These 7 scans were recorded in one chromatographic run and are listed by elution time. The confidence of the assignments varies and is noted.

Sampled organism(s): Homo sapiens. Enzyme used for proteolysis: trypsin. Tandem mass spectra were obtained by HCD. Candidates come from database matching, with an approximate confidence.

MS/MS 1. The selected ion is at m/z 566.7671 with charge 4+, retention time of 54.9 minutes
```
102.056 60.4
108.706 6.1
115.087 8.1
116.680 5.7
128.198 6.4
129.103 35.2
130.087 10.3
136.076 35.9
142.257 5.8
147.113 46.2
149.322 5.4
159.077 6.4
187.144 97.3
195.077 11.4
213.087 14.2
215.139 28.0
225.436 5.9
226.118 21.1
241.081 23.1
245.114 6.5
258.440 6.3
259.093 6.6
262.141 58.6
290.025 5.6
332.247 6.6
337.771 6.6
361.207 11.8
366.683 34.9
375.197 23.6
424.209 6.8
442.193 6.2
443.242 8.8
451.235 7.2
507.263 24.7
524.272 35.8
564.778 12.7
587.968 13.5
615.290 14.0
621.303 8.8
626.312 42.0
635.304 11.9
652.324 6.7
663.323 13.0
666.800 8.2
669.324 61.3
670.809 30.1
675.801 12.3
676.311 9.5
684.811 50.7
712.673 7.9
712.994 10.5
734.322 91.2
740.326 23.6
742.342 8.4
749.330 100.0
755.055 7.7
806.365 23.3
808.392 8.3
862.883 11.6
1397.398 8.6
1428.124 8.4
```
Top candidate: EEEN(+0.98)TVGRRGEGAEPQYVDK (about even, 50%); alternatively EEENTVGRRGEGAEPQ(+0.98)YVDK (less likely, 20%); alternatively EEENTVGRRGEGAEPQYVDK picked at isotope +1 (less likely, 15%)
Observed mass: 2263.039 Da
Matched peaks (best match): 102.056 is a1+ | 129.103 is y1-H2O+ | 130.087 is y1-NH3+ | 136.076 is Y immonium | 147.113 is y1+ | 226.118 is PQ internal | 241.081 is b2-H2O+ | 245.114 is y2-NH3+ | 259.093 is b2+ | 262.141 is y2+ | 361.207 is y3+ | 366.683 is y6-NH3++ | 375.197 is y6++ | 524.272 is y4+ | 587.968 is y16+++ | 626.312 is y17+++ | 635.304 is y5-NH3+ | 652.324 is y5+ | 669.324 is y18+++ | 684.811 is b13-H2O++ | 749.330 is b14-H2O++

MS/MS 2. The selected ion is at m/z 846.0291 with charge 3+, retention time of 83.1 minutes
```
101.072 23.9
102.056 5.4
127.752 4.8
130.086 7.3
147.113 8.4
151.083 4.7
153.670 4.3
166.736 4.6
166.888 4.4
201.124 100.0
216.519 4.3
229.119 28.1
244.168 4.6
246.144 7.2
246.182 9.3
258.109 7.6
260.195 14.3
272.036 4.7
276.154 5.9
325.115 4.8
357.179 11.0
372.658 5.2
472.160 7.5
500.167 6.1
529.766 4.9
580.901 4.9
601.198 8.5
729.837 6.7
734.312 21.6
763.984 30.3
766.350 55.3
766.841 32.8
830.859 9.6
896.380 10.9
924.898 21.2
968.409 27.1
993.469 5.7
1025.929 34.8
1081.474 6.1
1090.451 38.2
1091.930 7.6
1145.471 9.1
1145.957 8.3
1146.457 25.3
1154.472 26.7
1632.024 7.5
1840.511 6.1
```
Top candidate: DIQEDSGMEPRN(+0.98)EEEGNSEEIK (about even, 50%); alternatively DIQEDSGMEPRNEEEGN(+0.98)SEEIK (less likely, 35%)
Observed mass: 2535.065 Da
Matched peaks (best match): 101.072 is Q immonium | 102.056 is E immonium | 130.086 is y1-NH3+ | 147.113 is y1+ | 201.124 is a2+ | 229.119 is b2+ | 258.109 is QE internal | 260.195 is y2+ | 357.179 is b3+ | 766.350 is y13++ | 830.859 is y14++ | 896.380 is y15++ | 924.898 is y16++ | 968.409 is y17++ | 1025.929 is y18++ | 1090.451 is y19++ | 1145.471 is y20-H2O++ | 1145.957 is y20-NH3++ | 1146.457 is y10-NH3+ | 1154.472 is y20++

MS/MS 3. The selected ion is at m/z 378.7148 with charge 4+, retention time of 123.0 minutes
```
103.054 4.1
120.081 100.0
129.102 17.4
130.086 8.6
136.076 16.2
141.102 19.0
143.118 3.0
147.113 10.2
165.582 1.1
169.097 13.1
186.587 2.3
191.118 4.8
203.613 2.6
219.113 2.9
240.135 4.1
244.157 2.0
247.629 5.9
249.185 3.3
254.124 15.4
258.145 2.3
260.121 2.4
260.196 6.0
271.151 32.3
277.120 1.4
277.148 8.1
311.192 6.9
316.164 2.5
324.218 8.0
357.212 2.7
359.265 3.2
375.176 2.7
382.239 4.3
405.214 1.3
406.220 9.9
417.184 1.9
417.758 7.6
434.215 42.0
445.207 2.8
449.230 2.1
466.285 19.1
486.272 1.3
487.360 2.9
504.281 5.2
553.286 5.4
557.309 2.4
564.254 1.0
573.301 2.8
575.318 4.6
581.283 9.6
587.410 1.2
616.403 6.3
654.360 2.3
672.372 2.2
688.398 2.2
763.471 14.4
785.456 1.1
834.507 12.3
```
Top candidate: NRYFPAFEKVLK (almost certain, 99%)
Modifications: none
Observed mass: 1510.830 Da
Matched peaks: 120.081 is F immonium | 129.102 is y1-H2O+ | 130.086 is y1-NH3+ | 136.076 is Y immonium | 141.102 is PA-CO internal | 147.113 is y1+ | 169.097 is PA internal | 191.118 is AF-CO internal | 219.113 is AF internal | 240.135 is EK-H2O internal | 254.124 is b2-NH3+ | 258.145 is EK internal | 260.196 is y2+ | 271.151 is b2+ | 277.120 is FE internal | 311.192 is y8+++ | 316.164 is FPA internal | 357.212 is EKV internal | 359.265 is y3+ | 382.239 is y6++ | 405.214 is FEK internal | 406.220 is a3+ | 417.184 is b3-NH3+ | 417.758 is y7++ | 434.215 is b3+ | 445.207 is PAFE internal | 466.285 is y8++ | 487.360 is y4+ | 504.281 is FEKV internal | 553.286 is a4+ | 564.254 is b4-NH3+ | 573.301 is PAFEK internal | 581.283 is b4+ | 616.403 is y5+ | 672.372 is PAFEKV internal | 763.471 is y6+ | 834.507 is y7+

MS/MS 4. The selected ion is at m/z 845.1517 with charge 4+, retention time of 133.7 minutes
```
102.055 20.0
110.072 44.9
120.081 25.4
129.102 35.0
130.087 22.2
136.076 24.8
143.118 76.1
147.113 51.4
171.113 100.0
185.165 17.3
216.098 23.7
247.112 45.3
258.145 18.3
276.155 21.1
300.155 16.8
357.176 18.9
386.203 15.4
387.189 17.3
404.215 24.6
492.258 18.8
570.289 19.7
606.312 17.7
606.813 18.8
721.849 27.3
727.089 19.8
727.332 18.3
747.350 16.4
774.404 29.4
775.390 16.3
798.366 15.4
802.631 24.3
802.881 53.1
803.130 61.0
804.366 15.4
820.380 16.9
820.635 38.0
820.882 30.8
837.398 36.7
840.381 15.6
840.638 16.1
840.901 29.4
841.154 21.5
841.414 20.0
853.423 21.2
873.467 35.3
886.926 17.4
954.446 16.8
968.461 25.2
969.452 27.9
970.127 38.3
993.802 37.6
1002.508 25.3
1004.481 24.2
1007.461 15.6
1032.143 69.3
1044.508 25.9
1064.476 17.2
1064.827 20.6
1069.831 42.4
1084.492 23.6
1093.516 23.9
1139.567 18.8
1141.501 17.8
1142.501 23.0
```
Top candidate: VAIDAGYRHIDC(+57.02)AYVYQNEHEVGEAIQEK (almost certain, 99%)
Modifications: carbamidomethylation on C12
Observed mass: 3376.578 Da
Matched peaks: 102.055 is E immonium | 110.072 is H immonium | 129.102 is y1-H2O+ | 130.087 is y1-NH3+ | 136.076 is Y immonium | 143.118 is a2+ | 147.113 is y1+ | 171.113 is b2+ | 258.145 is y2-H2O+ | 276.155 is y2+ | 300.155 is AID internal | 357.176 is IDAG internal | 386.203 is y3-H2O+ | 387.189 is y3-NH3+ | 404.215 is y3+ | 492.258 is b9++ | 570.289 is y10++ | 606.312 is b11++ | 606.813 is b11++ isotope | 721.849 is b13++ | 747.350 is y13-NH3++ | 774.404 is y7+ | 802.631 is y27++++ | 802.881 is y27++++ isotope | 803.130 is y27++++ 2nd isotope | 837.398 is y14++ | 840.638 is p-H2O++++ | 840.901 is p-NH3++++ | 841.154 is p-NH3++++ isotope | 873.467 is y8+ | 886.926 is y15++ | 954.446 is b25+++ | 968.461 is y16++ | 970.127 is y24+++ | 993.802 is y25+++ | 1002.508 is y9+ | 1032.143 is y26+++ | 1069.831 is y27+++ | 1093.516 is y28+++ | 1139.567 is y10+ | 1141.501 is y19++

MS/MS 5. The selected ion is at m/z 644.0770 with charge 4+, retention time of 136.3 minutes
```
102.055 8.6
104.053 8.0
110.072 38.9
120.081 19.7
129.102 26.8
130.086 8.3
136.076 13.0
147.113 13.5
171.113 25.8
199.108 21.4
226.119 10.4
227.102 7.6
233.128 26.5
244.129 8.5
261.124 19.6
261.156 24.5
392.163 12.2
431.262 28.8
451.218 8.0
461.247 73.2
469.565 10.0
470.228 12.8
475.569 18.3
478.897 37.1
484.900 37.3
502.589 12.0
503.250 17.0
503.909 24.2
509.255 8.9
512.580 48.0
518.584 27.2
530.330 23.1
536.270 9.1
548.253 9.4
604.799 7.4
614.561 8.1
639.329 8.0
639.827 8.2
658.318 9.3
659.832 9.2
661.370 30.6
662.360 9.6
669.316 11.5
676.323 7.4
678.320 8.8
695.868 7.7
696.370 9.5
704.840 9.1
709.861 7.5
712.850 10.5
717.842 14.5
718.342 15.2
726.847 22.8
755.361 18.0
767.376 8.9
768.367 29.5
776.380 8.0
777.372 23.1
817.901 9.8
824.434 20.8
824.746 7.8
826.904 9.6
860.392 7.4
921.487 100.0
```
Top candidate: TPEELQAERNFHTVPYMVGINK (almost certain, 99%)
Modifications: none
Observed mass: 2572.279 Da
Matched peaks: 102.055 is E immonium | 104.053 is M immonium | 110.072 is H immonium | 120.081 is F immonium | 129.102 is y1-H2O+ | 130.086 is y1-NH3+ | 136.076 is Y immonium | 147.113 is y1+ | 171.113 is a2+ | 199.108 is b2+ | 227.102 is PE internal | 233.128 is PY-CO internal | 244.129 is y2-NH3+ | 261.124 is PY internal | 261.156 is y2+ | 392.163 is PYM internal | 431.262 is y4+ | 461.247 is y8++ | 484.900 is b12+++ | 518.584 is b13+++ | 530.330 is y5+ | 548.253 is PYMVG internal | 658.318 is b11++ | 661.370 is y6+ | 717.842 is b12-H2O++ | 718.342 is b12-H2O++ isotope | 726.847 is b12++ | 768.367 is b13-H2O++ | 777.372 is b13++ | 817.901 is b14-H2O++ | 824.434 is y7+ | 824.746 is y21+++ | 826.904 is b14++ | 921.487 is y8+

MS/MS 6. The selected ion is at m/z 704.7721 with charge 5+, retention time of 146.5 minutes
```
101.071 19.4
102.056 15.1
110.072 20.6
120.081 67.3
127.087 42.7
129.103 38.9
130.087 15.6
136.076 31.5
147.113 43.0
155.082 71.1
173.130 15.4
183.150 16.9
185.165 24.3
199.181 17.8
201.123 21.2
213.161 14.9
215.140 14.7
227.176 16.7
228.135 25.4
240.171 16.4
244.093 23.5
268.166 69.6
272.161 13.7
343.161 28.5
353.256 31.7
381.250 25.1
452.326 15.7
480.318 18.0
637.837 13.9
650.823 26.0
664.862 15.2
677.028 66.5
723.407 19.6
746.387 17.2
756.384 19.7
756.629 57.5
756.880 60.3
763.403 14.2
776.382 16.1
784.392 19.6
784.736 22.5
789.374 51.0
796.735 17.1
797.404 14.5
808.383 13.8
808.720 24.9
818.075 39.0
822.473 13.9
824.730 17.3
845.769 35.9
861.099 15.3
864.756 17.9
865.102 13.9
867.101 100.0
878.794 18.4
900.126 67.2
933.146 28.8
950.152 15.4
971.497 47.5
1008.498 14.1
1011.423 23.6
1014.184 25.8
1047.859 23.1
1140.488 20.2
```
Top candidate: GPLLVQDVVFTDEM(+15.99)AHFDRERIPERVVHAK (highly likely, 90%)
Modifications: oxidation on M14
Observed mass: 3518.824 Da
Matched peaks: 101.071 is Q immonium | 102.056 is E immonium | 110.072 is H immonium | 120.081 is F immonium | 127.087 is a2+ | 129.103 is y1-H2O+ | 130.087 is y1-NH3+ | 147.113 is y1+ | 155.082 is b2+ | 185.165 is LV-CO internal | 199.181 is LL-CO internal | 201.123 is y2-NH3+ | 213.161 is LV internal | 227.176 is LL internal | 228.135 is VQ internal | 240.171 is a3+ | 244.093 is QD internal | 268.166 is b3+ | 343.161 is VQD internal | 353.256 is a4+ | 381.250 is b4+ | 452.326 is a5+ | 480.318 is b5+ | 723.407 is b7+ | 784.392 is y19+++ | 818.075 is y20+++ | 822.473 is b8+ | 824.730 is b21+++ | 867.101 is y21+++ | 900.126 is y22+++ | 933.146 is y23+++ | 971.497 is y24+++ | 1014.184 is y25+++

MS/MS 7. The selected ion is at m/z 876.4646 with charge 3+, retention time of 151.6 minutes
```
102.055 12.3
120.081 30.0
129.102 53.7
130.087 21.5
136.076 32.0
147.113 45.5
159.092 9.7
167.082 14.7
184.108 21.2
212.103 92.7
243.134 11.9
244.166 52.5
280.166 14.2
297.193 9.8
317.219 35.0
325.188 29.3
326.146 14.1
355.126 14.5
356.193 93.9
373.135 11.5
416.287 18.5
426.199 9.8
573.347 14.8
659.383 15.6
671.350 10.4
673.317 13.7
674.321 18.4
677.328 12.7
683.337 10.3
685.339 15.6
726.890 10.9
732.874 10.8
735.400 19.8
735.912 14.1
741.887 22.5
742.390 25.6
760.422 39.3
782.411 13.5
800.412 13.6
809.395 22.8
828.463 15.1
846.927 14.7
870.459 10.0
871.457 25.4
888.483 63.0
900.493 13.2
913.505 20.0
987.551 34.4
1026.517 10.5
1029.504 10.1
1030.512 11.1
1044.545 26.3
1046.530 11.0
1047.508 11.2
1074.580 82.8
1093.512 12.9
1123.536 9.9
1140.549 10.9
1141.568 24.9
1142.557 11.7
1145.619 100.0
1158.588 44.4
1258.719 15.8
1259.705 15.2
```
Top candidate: EENVKTVLMNPNIASVQTNEVGLK (almost certain, 99%)
Modifications: none
Observed mass: 2626.372 Da
Matched peaks: 102.055 is a1+ | 129.102 is y1-H2O+ | 130.087 is y1-NH3+ | 147.113 is y1+ | 184.108 is NP-CO internal | 212.103 is NP internal | 317.219 is y3+ | 325.188 is PNI internal | 326.146 is NPN internal | 355.126 is b3-H2O+ | 373.135 is b3+ | 416.287 is y4+ | 659.383 is y6+ | 683.337 is b6-H2O+ | 685.339 is b12++ | 726.890 is y14-NH3++ | 732.874 is b13-H2O++ | 735.400 is y14++ | 741.887 is b13++ | 742.390 is b13++ isotope | 760.422 is y7+ | 782.411 is b7-H2O+ | 800.412 is b7+ | 870.459 is b16++ | 871.457 is y8-NH3+ | 888.483 is y8+ | 913.505 is b8+ | 987.551 is y9+ | 1026.517 is b9-H2O+ | 1044.545 is b9+ | 1074.580 is y10+ | 1141.568 is b10-NH3+ | 1145.619 is y11+ | 1158.588 is b10+ | 1258.719 is y12+